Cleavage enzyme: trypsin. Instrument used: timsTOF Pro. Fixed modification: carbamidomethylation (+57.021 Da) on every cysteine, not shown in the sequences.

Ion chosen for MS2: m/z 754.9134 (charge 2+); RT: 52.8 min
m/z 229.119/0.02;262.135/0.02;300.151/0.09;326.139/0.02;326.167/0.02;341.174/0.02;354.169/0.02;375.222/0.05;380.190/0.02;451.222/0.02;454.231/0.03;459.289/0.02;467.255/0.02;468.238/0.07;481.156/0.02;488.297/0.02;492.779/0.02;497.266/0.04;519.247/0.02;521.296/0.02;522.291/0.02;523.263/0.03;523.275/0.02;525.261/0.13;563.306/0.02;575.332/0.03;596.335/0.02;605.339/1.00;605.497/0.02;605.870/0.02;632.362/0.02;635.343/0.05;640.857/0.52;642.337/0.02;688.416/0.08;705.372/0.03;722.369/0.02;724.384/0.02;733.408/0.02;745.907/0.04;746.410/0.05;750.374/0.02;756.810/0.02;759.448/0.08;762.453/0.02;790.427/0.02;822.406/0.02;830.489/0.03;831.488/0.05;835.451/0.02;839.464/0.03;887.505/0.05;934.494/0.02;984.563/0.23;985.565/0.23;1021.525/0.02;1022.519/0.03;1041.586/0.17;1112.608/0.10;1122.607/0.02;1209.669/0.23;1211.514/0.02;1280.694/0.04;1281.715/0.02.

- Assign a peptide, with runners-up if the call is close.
  VEAPAGPGAALSILDK, 99%

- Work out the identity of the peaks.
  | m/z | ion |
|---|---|
| 229.119 | b2 |
| 262.135 | y2 |
| 300.151 | b3 |
| 375.222 | y3 |
| 380.190 | int. PAGPG |
| 451.222 | int. PAGPGA |
| 468.238 | b5 |
| 488.297 | y4 |
| 492.779 | y10(2+) |
| 497.266 | a6 |
| 521.296 | y11(2+) |
| 525.261 | b6 |
| 575.332 | y5 |
| 596.335 | y13-H2O(2+) |
| 605.339 | y13(2+) |
| 640.857 | y14(2+) |
| 688.416 | y6 |
| 705.372 | y15(2+) |
| 745.907 | prec-H2O(2+) |
| 746.410 | prec-NH3(2+) |
| 750.374 | b9 |
| 759.448 | y7 |
| 830.489 | y8 |
| 887.505 | y9 |
| 934.494 | b11 |
| 984.563 | y10 |
| 985.565 | y10 13C |
| 1021.525 | b12 |
| 1041.586 | y11 |
| 1112.608 | y12 |
| 1209.669 | y13 |
| 1280.694 | y14 |

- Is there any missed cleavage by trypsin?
  The peptide contains none.

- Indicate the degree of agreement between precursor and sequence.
  The calculated m/z comes out at 754.9196, for an error of -8.2 ppm.